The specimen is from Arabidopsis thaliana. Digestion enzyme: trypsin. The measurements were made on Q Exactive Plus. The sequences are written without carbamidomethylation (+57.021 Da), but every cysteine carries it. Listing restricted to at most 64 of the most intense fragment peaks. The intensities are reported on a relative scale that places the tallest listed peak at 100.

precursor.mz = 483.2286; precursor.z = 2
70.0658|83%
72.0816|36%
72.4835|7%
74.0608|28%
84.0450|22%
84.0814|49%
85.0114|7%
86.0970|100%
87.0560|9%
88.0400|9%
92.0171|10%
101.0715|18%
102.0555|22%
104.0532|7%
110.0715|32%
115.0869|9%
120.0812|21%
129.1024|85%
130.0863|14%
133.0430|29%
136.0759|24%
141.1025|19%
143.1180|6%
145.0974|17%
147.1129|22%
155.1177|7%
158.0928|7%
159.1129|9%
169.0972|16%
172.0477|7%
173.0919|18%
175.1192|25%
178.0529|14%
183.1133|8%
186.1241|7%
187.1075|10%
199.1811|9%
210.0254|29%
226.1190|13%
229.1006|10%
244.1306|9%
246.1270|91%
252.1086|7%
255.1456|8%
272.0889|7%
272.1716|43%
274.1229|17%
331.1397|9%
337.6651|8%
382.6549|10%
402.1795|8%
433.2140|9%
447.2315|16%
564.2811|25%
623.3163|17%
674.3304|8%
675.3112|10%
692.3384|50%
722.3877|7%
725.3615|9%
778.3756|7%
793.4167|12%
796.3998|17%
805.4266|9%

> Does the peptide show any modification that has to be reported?
Modifications to report: none.

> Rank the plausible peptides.
CLQYEPR (firm)

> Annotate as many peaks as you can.
ion	m/z
L/I immonium	86.0970
a(2)	246.1270
P immonium	70.0658
y(5)	692.3384
y(2)	272.1716
a(1)	133.0430
y(1)	175.1192
y(4)	564.2811
Y immonium	136.0759
E-18 immonium	84.0450
E immonium	102.0555
Q immonium	101.0715
b(2)	274.1229
y(5)-17	675.3112
y(6)	805.4266
y(5)-18	674.3304
b(3)	402.1795
y(5)-18(2+)	337.6651
y(2)-17	255.1456
y(1)-17	158.0928

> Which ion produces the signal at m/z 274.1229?
The peak at m/z 274.1229 is b(2): the first 2 residues (CL), charge 1+.

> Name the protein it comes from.
Serine/threonine-protein kinase BSK7 (BSK7, F4I3M3), residues 292 to 298; the same sequence is also encoded elsewhere (other genes: 5).